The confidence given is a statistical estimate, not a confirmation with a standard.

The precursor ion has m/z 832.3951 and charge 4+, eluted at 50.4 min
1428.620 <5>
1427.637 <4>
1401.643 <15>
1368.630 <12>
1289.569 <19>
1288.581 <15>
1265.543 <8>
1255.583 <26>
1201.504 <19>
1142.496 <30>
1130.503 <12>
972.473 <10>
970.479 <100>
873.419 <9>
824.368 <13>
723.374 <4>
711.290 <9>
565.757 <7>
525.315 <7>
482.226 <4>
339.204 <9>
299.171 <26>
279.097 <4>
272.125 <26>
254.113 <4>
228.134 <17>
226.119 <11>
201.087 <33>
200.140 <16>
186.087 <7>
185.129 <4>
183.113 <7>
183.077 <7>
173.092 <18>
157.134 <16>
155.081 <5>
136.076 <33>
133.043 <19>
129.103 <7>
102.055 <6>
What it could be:
  EAAINIEGMNAEKYDYIISAC[Carbamidomethyl]PSC[Carbamidomethyl]THQLK, 90%
Mods: carbamidomethylation on C21 and carbamidomethylation on C24
Formula: C142H224N38O48S3
Precursor mass error: +2.9 ppm
Bonds covered: 8 of 28
From protein: (Fe-S)-binding protein (TPE_1245, S5ZU81)
Observed mass: 3325.551 Da
Residues whose order the peaks leave open: E1-A2, I4-I17, S19-A20, S23-T25, H26-K29
Peak identities:
970.479: y8
201.087: b2
136.076: Imm-Y
299.171: int AIN
272.125: b3
133.043: Imm-C(cam)
173.092: a2
228.134: int IN
200.140: int IN-CO
157.134: int AI-CO
1288.581: y11
1401.643: y12
1130.503: y9
711.290: int PSC[Carbamidomethyl]THQ
873.419: y7
565.757: y9^2
183.077: b2-H2O
186.087: int NA
129.103: y1-H2O
525.315: y4
102.055: a1
482.226: b5-NH3
254.113: b3-H2O
279.097: int YD
723.374: b7-H2O
185.129: int AI

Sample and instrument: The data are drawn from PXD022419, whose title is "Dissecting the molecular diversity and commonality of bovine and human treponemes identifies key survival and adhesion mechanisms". For digestion, trypsin was used. Measured on Q Exactive.